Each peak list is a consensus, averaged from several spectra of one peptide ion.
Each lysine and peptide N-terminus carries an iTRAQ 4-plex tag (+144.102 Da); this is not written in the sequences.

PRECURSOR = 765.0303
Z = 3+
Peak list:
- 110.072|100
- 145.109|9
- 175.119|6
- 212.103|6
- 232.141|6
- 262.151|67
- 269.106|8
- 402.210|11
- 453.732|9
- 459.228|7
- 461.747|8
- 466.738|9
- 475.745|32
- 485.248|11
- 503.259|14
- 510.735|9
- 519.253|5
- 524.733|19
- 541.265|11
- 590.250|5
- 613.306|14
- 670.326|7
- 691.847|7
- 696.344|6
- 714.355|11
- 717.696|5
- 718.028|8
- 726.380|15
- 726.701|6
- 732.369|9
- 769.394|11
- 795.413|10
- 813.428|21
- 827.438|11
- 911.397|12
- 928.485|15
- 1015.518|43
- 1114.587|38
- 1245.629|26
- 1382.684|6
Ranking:
1. STS(+79.97)TPNVHMVSTTLHVDSR (prob. 45%)
2. STST(+79.97)PNVHMVSTTLHVDSR (prob. 25%)
3. ST(+79.97)STPNVHMVSTTLHVDSR (prob. 15%)
4. S(+79.97)TSTPNVHMVSTTLHVDSR (prob. 10%)
Ion assignments, taking the likeliest candidate:
110.072,imm H
262.151,y2
1015.518,y9
1114.587,y10
475.745,b8-H3PO4²⁺
1245.629,y11
813.428,b7-H3PO4
524.733,b8²⁺
928.485,y8
503.259,b4-H3PO4
613.306,y5
911.397,b7
827.438,y7
541.265,b9-H3PO4²⁺
714.355,b6-H3PO4
402.210,b3-H3PO4
145.109,tag ion
732.369,prec-H3PO4³⁺
269.106,internal HM
691.847,y12²⁺
212.103,internal PN
232.141,b1
175.119,y1
1382.684,y12
590.250,b9²⁺

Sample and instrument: The material is from Mus musculus. The technique used to fragment the peptides was HCD.